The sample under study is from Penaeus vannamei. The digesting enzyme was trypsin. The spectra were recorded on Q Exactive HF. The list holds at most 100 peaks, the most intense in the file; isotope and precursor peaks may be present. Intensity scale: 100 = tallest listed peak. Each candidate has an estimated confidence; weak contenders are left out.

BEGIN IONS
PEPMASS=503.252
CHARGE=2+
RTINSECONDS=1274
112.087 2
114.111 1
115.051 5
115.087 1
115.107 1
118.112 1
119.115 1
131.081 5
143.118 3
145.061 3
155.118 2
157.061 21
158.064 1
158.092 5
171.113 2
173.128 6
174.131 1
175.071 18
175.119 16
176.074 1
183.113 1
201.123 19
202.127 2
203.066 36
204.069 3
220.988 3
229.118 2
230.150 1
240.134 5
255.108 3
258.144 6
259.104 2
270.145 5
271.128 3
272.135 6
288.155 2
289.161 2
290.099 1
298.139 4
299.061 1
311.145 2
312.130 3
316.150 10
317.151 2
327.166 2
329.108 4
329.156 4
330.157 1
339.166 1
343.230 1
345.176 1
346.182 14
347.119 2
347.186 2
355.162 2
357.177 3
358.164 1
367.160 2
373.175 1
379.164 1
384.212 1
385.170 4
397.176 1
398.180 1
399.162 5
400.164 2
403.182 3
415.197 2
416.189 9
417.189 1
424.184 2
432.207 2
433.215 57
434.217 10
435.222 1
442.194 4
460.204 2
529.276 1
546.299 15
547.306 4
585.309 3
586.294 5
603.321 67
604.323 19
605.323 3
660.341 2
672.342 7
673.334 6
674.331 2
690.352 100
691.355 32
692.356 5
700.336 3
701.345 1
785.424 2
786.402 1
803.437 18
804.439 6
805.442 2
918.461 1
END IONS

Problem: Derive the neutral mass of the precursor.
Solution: Mass (neutral) 1004.489 Da, computed as (m/z − 1.00728) × 2.

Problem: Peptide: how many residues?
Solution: Residues: 10.

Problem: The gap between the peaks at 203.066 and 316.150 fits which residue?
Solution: Gap: 113.084 | Match: leucine or isoleucine (L/I) | Residue mass: 113.084

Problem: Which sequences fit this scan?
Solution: SDLSGISGNR
ID confidence: 0.99

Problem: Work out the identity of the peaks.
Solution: 112.087 imm R-NH3, 114.111 tag reporter, 115.107 tag reporter, 118.112 tag reporter, 119.115 tag reporter, 143.118 int(GI-CO), 145.061 int(SG), 158.092 y1-NH3+, 171.113 int(GI), 173.128 int(LS-CO), 174.131 int(LS-CO) 13C, 175.071 a2+, 175.119 y1+, 176.074 a2+ 13C, 183.113 int(LS-H2O), 201.123 int(LS), 202.127 int(LS) 13C, 203.066 b2+, 204.069 b2+ 13C, 229.118 int(DL), 240.134 int(LSG-H2O), 258.144 int(LSG), 259.104 int(SGN), 272.135 y2-NH3+, 288.155 a3+, 289.161 y2+, 298.139 b3-H2O+, 316.150 b3+, 317.151 b3+ 13C, 329.156 y3-NH3+, 330.157 y3-NH3+ 13C, 345.176 int(SGIS), 346.182 y3+, 347.186 y3+ 13C, 385.170 b4-H2O+, 403.182 b4+, 416.189 y4-NH3+, 417.189 y4-NH3+ 13C, 432.207 a5+, 433.215 y4+, 434.217 y4+ 13C, 435.222 y4+ 13C2, 442.194 b5-H2O+, 460.204 b5+, 529.276 y5-NH3+, 546.299 y5+, 547.306 y5+ 13C, 585.309 y6-H2O+, 586.294 y6-NH3+, 603.321 y6+, 604.323 y6+ 13C, 605.323 y6+ 13C2, 672.342 y7-H2O+, 690.352 y7+, 691.355 y7+ 13C, 692.356 y7+ 13C2, 785.424 y8-H2O+, 786.402 y8-NH3+, 803.437 y8+, 804.439 y8+ 13C, 805.442 y8+ 13C2, 918.461 y9+

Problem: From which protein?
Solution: Serpin 3 (A0A0A0U6U7), residues 332 to 341; it is shared, with other genes numbering 1.

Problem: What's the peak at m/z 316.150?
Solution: m/z 316.150 represents b3+, namely the first 3 residues (SDL), charge 1+.

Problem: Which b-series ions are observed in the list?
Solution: b2, b3, b4 and b5.

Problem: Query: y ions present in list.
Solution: y1, y2, y3, y4, y5, y6, y7, y8 and y9.